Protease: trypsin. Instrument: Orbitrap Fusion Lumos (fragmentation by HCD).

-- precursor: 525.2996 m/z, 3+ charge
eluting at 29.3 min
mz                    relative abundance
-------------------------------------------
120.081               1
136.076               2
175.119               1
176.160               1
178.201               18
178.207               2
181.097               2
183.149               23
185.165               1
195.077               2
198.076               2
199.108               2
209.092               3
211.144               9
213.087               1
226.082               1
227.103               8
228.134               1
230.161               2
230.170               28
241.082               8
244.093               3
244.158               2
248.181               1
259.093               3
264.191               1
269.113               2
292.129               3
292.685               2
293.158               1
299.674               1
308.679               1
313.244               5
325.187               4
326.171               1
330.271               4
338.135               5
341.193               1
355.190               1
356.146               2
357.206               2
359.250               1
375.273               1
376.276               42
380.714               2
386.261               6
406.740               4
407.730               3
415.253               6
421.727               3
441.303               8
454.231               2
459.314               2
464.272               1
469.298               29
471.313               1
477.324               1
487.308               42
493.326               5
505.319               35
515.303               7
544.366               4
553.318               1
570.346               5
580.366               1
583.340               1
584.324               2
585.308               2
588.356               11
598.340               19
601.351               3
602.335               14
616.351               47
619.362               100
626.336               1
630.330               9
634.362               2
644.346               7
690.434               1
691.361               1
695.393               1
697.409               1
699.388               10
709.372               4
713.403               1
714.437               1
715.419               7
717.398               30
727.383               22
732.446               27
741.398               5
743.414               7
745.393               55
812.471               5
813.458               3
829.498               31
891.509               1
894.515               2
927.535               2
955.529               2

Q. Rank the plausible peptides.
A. EK[+229.1629]EEPLNEK[+229.1629] (prob. 99%)

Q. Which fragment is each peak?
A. [(183.149, "int PL-CO"), (199.108, "int EP-CO"), (209.092, "int EP-H2O"), (211.144, "int PL"), (226.082, "int NE-H2O"), (227.103, "int EP"), (228.134, "int LN"), (230.170, "tag ion"), (241.082, "int EE-H2O"), (244.093, "int NE"), (244.158, "b2 2+"), (259.093, "int EE"), (299.674, "b3-H2O 2+"), (308.679, "b3 2+"), (325.187, "int PLN"), (338.135, "int EEP-H2O"), (356.146, "int EEP"), (359.250, "y1-NH3"), (376.276, "y1"), (406.740, "y5-NH3 2+"), (415.253, "y5 2+"), (421.727, "b5 2+"), (454.231, "int EPLN"), (459.314, "a2"), (469.298, "b2-H2O"), (487.308, "b2"), (505.319, "y2"), (588.356, "a3"), (598.340, "b3-H2O"), (601.351, "y3-H2O"), (602.335, "y3-NH3"), (616.351, "b3"), (619.362, "y3"), (713.403, "int K[+229.1629]EEP"), (714.437, "y4-H2O"), (715.419, "y4-NH3"), (717.398, "a4"), (727.383, "b4-H2O"), (732.446, "y4"), (745.393, "b4"), (812.471, "y5-NH3"), (829.498, "y5"), (927.535, "a6"), (955.529, "b6")]

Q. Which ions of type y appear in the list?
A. y1, y2, y3, y4 and y5.